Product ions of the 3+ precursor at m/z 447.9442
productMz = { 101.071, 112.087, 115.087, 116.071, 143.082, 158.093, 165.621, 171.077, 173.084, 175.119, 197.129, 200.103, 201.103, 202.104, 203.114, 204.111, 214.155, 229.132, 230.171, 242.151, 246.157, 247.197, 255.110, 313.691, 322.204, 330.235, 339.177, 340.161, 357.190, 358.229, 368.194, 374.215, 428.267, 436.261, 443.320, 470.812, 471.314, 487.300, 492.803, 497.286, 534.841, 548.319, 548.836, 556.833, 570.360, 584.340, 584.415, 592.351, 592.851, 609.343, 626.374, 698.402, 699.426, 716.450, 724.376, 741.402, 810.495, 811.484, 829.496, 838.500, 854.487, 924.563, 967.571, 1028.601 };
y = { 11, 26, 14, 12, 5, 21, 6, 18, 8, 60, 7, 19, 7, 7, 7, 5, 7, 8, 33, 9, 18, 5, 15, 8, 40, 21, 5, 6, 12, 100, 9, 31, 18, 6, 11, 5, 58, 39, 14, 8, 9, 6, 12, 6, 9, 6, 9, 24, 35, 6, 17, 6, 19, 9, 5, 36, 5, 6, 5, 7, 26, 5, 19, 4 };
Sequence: (+229.16)-QLLDRLQAR (very strong)
Modified residues: a TMT 6/10/11-plex tag on the N-terminus
Elemental formula: C55[13C]4H105N18[15N]O16
Calculated mass: 1340.8091 Da
Precursor error: +1.2 ppm
Intensity explained: 70%
Bonds covered: 7 of 8
Source protein: Surfeit locus protein 6 (Surf6, P70279)
Residues: 232-240
Precursor neutral mass: 1340.811 Da
Order not fixed by the main ion series: L3-D4
Explained peaks: 101.07 [imm Q]; 112.09 [imm R-NH3]; 158.09 [y1-NH3]; 175.12 [y1]; 200.10 [int QA]; 214.16 [int LQ-CO]; 229.13 [y2-NH3]; 230.17 [whole tag]; 242.15 [int LQ]; 246.16 [y2]; 313.69 [y5-NH3²⁺]; 322.20 [y5²⁺]; 330.24 [a1]; 357.19 [y3-NH3]; 358.23 [b1]; 374.22 [y3]; 428.27 [b5²⁺]; 436.26 [y7²⁺]; 443.32 [a2]; 471.31 [b2]; 487.30 [y4]; 492.80 [y8²⁺]; 548.84 [b7²⁺]; 626.37 [y5-NH3]; 699.43 [b4]; 741.40 [y6-NH3]; 838.50 [b5-NH3]; 854.49 [y7-NH3]; 967.57 [y8-NH3]

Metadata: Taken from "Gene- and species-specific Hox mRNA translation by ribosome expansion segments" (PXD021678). The sample under study is from Mus musculus. Recorded for this sample: strain: C3H/10T1/2; material: cell lysate; extract: 4xS1m aptamer RNA pulldown, RNase A eluate. Peptides were generated by digestion with trypsin. Fragmentation by HCD; spectra measured on LTQ Orbitrap Elite.